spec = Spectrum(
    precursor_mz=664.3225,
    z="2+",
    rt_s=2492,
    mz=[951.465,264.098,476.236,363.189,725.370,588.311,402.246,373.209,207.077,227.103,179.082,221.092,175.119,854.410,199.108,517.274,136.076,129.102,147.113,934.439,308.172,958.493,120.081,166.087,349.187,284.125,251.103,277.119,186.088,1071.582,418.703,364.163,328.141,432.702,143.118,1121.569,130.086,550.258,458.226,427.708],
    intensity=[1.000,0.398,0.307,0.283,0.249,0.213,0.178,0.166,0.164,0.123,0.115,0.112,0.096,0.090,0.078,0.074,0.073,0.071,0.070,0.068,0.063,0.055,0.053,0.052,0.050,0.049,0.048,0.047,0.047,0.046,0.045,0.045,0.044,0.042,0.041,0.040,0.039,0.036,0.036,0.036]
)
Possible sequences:
- [Carbamyl]-YGIPEHADNLR: 99%
Calculated monoisotopic mass: 1326.6317 Da; Precursor error: -0.9 ppm; Intensity explained: 77%; Backbone bonds with an ion: 9 of 10; Protein's organism: Homo sapiens; Observed mass: 1326.630 Da; Order taken from the database: N9-L10
Fragment matches: 136.076 [imm Y]; 175.119 [y1]; 179.082 [a1]; 199.108 [int(PE-CO)]; 207.077 [b1]; 227.103 [int(PE)]; 264.098 [b2]; 349.187 [a3]; 363.189 [y6++]; 364.163 [int(PEH)]; 402.246 [y3]; 418.703 [y7-H2O++]; 427.708 [y7++]; 476.236 [y8++]; 517.274 [y4]; 588.311 [y5]; 725.370 [y6]; 854.410 [y7]; 934.439 [y8-NH3]; 951.465 [y8]; 1121.569 [y10]

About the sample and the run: Sampled organism(s): Homo sapiens. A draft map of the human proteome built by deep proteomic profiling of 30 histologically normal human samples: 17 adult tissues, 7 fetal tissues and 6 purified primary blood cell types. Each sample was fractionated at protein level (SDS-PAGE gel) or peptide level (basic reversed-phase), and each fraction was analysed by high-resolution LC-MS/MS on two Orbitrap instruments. Conditions of this sample: clinical group: histologically normal; time: adult; material: monocytes; extract: basic reversed-phase peptide fractionation; method: basic reversed-phase fractionation, LTQ Orbitrap Elite; fraction: 22. The method of fragmentation was HCD.